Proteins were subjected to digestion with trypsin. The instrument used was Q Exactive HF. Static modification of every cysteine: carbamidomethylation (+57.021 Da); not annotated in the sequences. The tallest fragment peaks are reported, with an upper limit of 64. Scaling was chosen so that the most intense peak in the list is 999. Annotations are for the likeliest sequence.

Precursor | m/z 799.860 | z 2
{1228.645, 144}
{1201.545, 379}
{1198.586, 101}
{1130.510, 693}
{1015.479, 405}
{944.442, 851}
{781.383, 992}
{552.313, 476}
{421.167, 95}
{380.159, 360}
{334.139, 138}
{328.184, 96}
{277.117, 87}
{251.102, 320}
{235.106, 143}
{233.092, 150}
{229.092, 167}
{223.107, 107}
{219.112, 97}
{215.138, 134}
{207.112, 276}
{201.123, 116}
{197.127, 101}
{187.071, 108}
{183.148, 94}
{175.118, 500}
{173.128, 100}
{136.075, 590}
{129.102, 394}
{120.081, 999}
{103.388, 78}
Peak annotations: 175.118 [y1 +R], 552.313 [y4 +YIT], 781.383 [y7 +GGD], 944.442 [y8 +Y], 1015.479 [y9 +A], 1130.510 [y10 +D], 1201.545 [y11 +A], 251.102 [b2 +YS], 233.092 [b2-H2O], 380.159 [b3-H2O], 223.107 [a2], 187.071 [internal AD], 197.127 [internal IT-H2O], 207.112 [internal SF-CO], 215.138 [internal IT], 219.112 [internal FA], 235.106 [internal SF], 334.139 [internal FAD], 120.081 [F immonium], 136.075 [Y immonium]
Proposed sequence: YSFADAYGGDYITR
How sure: 0.99
Modified residues: none
Calculated monoisotopic mass: 1597.7049 Da
Share of listed intensity explained: 84%
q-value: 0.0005
Observed mass: 1597.705 Da